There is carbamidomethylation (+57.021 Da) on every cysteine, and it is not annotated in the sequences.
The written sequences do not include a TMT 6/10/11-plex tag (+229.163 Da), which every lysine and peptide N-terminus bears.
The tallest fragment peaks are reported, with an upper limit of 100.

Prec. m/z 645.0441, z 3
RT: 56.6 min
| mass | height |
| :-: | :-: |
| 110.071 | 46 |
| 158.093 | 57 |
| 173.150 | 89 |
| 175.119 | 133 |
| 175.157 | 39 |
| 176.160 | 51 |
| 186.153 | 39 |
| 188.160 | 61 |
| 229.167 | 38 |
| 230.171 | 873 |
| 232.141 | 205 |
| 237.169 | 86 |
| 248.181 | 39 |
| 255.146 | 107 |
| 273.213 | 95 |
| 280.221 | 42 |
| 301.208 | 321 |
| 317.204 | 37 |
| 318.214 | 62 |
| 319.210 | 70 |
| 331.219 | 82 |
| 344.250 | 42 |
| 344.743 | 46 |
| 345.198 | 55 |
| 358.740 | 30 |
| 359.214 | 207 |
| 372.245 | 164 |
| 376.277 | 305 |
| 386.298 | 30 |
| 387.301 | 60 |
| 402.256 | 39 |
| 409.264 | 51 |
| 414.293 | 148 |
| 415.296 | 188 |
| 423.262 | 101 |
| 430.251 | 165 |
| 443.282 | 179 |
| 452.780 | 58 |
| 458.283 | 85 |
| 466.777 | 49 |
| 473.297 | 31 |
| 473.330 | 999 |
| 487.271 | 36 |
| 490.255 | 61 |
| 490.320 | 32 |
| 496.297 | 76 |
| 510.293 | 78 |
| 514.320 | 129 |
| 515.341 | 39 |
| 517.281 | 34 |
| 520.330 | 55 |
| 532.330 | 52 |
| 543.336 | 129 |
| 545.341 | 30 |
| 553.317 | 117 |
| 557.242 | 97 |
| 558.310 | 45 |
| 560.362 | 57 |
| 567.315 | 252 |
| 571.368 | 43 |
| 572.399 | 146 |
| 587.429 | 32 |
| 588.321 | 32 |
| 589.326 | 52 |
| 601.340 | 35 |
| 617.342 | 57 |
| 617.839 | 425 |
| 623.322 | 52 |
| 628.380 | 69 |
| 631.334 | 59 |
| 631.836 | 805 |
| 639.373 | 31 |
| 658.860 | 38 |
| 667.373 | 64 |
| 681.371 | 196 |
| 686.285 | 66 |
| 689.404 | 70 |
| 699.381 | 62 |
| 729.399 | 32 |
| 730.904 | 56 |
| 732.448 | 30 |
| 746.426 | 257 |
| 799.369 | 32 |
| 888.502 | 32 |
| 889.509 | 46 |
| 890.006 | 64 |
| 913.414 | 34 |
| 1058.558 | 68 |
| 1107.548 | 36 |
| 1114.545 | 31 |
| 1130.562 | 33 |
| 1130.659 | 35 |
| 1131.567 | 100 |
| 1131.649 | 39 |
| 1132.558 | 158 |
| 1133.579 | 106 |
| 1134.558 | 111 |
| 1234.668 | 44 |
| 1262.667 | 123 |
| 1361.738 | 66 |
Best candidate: KEESSNEVVPK (prob. 99%)
Monoisotopic mass: 1932.1136 Da; Precursor mass error: -1.6 ppm; Matched intensity: 40%; Cleavages seen: 10 of 10; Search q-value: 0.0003; Taxon: Saccharomyces cerevisiae; Precursor neutral mass: 1932.110 Da
Peak assignments:
* 473.33 = y2
* 230.17 = intact tag
* 631.84 = b7(2+)
* 376.28 = y1
* 567.32 = b6(2+)
* 681.37 = b8(2+)
* 572.40 = y3
* 1262.67 = b7
* 423.26 = b3(2+)
* 237.17 = y2(2+)
* 510.29 = b5(2+)
* 1361.74 = b8
* 730.90 = b9(2+)
* 623.32 = b7-17(2+)
* 466.78 = b4(2+)
* 558.31 = b6-18(2+)
* 1234.67 = a7
* 587.43 = b1
* 639.37 = p-17(3+)
* 358.74 = b2(2+)

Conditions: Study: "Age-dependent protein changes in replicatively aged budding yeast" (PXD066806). Organism of origin: Saccharomyces cerevisiae. For digestion, trypsin was used. These spectra were measured on Q Exactive.